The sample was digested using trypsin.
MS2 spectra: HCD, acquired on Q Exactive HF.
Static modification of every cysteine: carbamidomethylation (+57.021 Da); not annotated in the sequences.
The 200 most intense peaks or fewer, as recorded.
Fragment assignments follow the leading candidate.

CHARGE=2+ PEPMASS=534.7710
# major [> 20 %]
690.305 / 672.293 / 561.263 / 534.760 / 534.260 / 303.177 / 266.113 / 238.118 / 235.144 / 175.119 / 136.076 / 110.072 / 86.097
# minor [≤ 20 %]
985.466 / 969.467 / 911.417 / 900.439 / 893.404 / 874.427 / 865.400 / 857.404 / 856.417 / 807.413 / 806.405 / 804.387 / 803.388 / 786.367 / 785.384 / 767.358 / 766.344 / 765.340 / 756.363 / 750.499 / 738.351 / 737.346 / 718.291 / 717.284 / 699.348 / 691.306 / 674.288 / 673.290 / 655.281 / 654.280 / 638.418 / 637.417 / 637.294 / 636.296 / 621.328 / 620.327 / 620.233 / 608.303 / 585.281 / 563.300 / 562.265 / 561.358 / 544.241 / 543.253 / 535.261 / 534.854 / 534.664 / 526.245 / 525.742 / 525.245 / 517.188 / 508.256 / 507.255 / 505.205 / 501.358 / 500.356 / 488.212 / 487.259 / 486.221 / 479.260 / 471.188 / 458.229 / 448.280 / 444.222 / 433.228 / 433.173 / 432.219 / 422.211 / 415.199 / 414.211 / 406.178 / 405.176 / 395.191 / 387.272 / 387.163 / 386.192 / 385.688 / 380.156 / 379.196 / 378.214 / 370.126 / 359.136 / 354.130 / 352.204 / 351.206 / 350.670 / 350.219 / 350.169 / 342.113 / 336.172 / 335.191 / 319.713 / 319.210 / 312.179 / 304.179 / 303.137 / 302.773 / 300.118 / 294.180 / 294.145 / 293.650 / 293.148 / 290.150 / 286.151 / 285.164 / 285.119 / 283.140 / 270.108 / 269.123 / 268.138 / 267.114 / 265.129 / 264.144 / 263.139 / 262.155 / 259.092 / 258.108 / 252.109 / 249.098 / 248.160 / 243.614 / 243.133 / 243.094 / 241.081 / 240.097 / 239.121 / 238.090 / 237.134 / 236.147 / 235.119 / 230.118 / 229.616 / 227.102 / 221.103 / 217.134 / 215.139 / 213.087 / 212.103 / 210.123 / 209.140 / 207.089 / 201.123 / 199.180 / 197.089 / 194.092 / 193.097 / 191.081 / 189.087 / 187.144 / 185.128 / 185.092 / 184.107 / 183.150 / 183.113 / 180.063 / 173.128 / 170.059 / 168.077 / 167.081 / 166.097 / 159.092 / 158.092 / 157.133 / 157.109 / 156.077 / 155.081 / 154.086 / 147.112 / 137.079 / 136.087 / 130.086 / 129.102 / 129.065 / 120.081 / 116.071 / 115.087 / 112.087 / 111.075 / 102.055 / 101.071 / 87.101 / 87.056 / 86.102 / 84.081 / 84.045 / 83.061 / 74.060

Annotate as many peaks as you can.
147.112 y(1)
248.160 y(2)
335.191 y(3)
448.280 y(4)
563.300 y(5)
620.327 y(6)
806.405 y(7)
969.467 y(8)
263.139 b(2)
129.102 y(1)-H2O
130.086 y(1)-NH3
395.191 y(7)-NH3^2+
235.144 a(2)
359.136 int(WGD)
74.060 imm. T
84.081 imm. K-NH3
86.097 imm. L/I
136.076 imm. Y
159.092 imm. W
87.101 imm. L/I isotope
137.079 imm. Y isotope
236.147 a(2) isotope
621.328 y(6) isotope
807.413 y(7) isotope

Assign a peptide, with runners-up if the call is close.
VYWGDISTK (high, 99%)

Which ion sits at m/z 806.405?
m/z 806.405 = y(7); the last 7 residues (WGDISTK), charge 1+.